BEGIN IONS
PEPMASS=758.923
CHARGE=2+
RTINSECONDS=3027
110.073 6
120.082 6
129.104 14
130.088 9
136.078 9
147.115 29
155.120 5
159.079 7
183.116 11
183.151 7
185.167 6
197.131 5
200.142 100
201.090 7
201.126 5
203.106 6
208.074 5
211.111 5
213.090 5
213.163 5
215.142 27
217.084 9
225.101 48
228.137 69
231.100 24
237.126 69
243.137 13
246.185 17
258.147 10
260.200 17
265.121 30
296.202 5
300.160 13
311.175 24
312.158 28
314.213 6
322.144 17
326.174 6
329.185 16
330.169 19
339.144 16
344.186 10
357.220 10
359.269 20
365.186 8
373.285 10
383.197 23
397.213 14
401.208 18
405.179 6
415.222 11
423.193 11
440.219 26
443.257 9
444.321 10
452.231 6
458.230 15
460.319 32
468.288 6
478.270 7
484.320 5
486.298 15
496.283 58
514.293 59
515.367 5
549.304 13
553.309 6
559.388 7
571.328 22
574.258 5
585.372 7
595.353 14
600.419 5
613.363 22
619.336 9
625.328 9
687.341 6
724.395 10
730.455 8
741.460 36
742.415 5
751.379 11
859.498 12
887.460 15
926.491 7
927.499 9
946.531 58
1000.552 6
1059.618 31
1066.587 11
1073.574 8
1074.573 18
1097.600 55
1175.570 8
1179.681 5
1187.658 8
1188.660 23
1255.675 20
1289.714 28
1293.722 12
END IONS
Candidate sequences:
* NLTEISENTAAIIK	confident
Modifications: none
Backbone bonds with an ion: 10 of 13
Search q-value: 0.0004
Source protein: tetrahydrofolate synthase (C122C_1261, A0A9Q3SUP9)
Annotation: [(129.104, "y1-H2O"), (130.088, "y1-NH3"), (147.115, "y1"), (200.142, "a2"), (211.111, "b2-NH3"), (228.137, "b2"), (260.200, "y2"), (311.175, "b3-H2O"), (312.158, "b3-NH3"), (326.174, "int LTE-H2O"), (329.185, "b3"), (330.169, "int EIS"), (344.186, "int LTE"), (357.220, "y7-NH3²⁺"), (373.285, "y3"), (440.219, "b4-H2O"), (444.321, "y4"), (458.230, "b4"), (553.309, "b5-H2O"), (730.455, "y7"), (859.498, "y8"), (946.531, "y9"), (1059.618, "y10"), (1188.660, "y11"), (1289.714, "y12")]

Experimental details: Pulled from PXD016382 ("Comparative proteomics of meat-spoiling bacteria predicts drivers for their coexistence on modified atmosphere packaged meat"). Sample conditions: material: bacterial cells; medium: meat simulation medium; time: exponential growth phase. Cleavage enzyme: trypsin. The instrument in this experiment was Q Exactive HF-X; ions were fragmented by HCD.